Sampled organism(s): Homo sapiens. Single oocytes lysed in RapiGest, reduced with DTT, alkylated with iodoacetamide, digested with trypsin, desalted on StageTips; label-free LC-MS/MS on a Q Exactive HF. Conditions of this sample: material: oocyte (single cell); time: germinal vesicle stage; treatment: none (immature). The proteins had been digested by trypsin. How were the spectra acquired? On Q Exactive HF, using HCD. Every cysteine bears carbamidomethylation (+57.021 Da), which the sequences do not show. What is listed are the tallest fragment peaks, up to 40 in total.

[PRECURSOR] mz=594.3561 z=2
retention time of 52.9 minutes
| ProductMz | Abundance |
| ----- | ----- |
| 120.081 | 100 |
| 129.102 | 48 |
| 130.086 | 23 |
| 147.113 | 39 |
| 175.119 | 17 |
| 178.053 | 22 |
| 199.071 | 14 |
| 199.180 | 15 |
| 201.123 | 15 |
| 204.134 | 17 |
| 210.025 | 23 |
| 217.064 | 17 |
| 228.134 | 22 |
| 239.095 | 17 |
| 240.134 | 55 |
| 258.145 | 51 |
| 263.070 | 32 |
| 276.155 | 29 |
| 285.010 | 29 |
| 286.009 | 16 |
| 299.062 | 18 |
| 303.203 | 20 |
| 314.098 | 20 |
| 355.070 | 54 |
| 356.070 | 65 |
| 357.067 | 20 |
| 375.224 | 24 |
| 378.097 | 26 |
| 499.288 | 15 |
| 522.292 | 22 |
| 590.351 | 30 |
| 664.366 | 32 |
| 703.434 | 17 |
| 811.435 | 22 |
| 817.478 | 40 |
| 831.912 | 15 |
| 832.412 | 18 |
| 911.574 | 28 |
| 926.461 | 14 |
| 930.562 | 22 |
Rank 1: GSIINISSIVGK (prob. 99%)
Elemental formula: C52H94N14O17
Precursor error: +4.6 ppm
Intensity explained: 32%
Protein: (3R)-3-hydroxyacyl-CoA dehydrogenase (HSD17B8, Q92506)
Location: 149-160
Residues the ladder does not order: G1-I3, S7-I9
Assigned peaks:
129.10: y1-H2O
130.09: y1-NH3
147.11: y1
204.13: y2
240.13: b3-H2O
258.15: b3
303.20: y3
590.35: y6
703.43: y7
817.48: y8
930.56: y9